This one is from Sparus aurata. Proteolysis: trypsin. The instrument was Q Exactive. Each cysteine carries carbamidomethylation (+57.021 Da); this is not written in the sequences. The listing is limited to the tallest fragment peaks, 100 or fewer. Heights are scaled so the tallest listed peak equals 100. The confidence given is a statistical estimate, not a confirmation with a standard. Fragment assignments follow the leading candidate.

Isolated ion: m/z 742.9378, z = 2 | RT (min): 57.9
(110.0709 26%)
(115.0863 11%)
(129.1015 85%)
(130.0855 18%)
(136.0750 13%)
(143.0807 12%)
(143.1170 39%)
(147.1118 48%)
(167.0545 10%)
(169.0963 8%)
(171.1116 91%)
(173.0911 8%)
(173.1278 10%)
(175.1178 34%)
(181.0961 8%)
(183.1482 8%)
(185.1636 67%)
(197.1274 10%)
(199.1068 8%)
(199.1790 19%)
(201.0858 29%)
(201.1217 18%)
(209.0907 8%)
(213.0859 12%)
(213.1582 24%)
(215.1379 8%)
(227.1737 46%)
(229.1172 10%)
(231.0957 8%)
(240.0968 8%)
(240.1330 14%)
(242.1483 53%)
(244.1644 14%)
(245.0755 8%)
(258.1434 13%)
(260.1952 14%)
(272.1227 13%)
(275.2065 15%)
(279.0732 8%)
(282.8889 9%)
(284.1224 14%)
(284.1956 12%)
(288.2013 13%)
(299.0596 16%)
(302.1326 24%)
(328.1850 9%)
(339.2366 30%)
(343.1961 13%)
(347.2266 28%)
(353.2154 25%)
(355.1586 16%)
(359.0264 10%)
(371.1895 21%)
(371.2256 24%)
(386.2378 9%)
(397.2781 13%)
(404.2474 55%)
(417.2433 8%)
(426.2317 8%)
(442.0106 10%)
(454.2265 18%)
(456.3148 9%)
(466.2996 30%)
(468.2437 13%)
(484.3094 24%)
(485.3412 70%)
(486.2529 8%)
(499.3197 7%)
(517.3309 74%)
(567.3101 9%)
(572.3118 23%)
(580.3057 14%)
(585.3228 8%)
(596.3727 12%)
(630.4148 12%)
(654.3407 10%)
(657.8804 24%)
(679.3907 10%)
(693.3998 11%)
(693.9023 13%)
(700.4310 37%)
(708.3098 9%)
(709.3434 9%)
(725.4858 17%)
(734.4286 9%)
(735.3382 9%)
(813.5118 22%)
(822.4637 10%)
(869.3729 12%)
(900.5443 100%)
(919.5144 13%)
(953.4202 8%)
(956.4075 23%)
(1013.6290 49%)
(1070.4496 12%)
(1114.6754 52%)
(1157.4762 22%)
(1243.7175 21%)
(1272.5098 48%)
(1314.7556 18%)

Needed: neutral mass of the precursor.
That works out to 1483.861 Da: (m/z − 1.00728) × 2.

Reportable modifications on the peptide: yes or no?
No reportable modification.

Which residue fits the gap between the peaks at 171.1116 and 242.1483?
The gap equals 71.0367 and corresponds to alanine (A), which has a residue mass of 71.0371.

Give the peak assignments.
y1: 147.1118
y2: 275.2065
y4: 485.3412
y6: 700.4310
y7: 813.5118
y8: 900.5443
y9: 1013.6290
y10: 1114.6754
y11: 1243.7175
y12: 1314.7556
y12^2: 657.8804
y13^2: 693.3998
b2: 171.1116
b3: 242.1483
b4: 371.1895
b6: 585.3228
y1-18: 129.1015
y1-17: 130.0855
y5-17: 596.3727
b5-18: 454.2265
b6-18: 567.3101
b7-18: 654.3407
a2: 143.1170
a4: 343.1961
int AAE: 272.1227
int AET-18: 284.1224
int AET: 302.1326
int PLK: 339.2366
int LSQP: 426.2317
y13^2 isotope: 693.9023

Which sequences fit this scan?
VAAETLSLSQPLKK, 99%

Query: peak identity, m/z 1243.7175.
m/z 1243.7175 is assigned as y11, that is, the last 11 residues (ETLSLSQPLKK), charge 1+.

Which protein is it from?
Septin (SEPTIN8, A0A671YAC4), residues 404 to 417.

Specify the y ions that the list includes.
y1, y2, y4, y6, y7, y8, y9, y10, y11, y12 and y13.